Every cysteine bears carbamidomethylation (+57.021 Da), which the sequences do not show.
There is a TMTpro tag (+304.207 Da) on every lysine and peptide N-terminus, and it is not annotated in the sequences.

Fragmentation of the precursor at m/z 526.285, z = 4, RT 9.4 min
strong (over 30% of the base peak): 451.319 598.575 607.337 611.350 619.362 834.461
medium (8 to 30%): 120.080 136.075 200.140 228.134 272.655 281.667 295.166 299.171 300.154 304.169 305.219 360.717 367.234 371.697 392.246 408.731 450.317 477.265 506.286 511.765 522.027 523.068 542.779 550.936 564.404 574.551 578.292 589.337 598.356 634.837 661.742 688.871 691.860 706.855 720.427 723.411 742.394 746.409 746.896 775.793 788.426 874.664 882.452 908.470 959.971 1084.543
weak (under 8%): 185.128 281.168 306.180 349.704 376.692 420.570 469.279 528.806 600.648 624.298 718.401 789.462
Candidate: SNTLNIALDNMCK
Conf.: 99%
Elemental formula: C76[13C]14H154N20[15N]4O28S2; Explained intensity: 53%; Cleavages seen: 10 of 12; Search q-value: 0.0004; Protein match: Catenin alpha-3 (CTNNA3, Q9UI47); Position in protein: 356-368; Precursor neutral mass: 2101.111 Da
Fragment annotation: 451.32 -> y1, 611.35 -> y2, 306.18 -> y2 2+, 742.39 -> y3, 371.70 -> y3 2+, 1084.54 -> y6, 542.78 -> y6 2+, 578.29 -> y7 2+, 634.84 -> y8 2+, 691.86 -> y9 2+, 392.25 -> b1, 506.29 -> b2, 607.34 -> b3, 720.43 -> b4, 834.46 -> b5, 589.34 -> b3-H2O, 522.03 -> precursor-NH3 4+, 185.13 -> internal IA, 200.14 -> internal LN-CO, 228.13 -> internal LN, 299.17 -> internal NIA, 300.15 -> internal ALD

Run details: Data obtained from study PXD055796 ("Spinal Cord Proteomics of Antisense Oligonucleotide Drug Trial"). Material from Homo sapiens was analysed. Experimental condition: run type: fraction series; material: spinal cord tissue; extract: high-pH reversed-phase peptide fraction; fraction: 05. Digest: trypsin. Precursors were fragmented using HCD; instrument: Orbitrap Astral.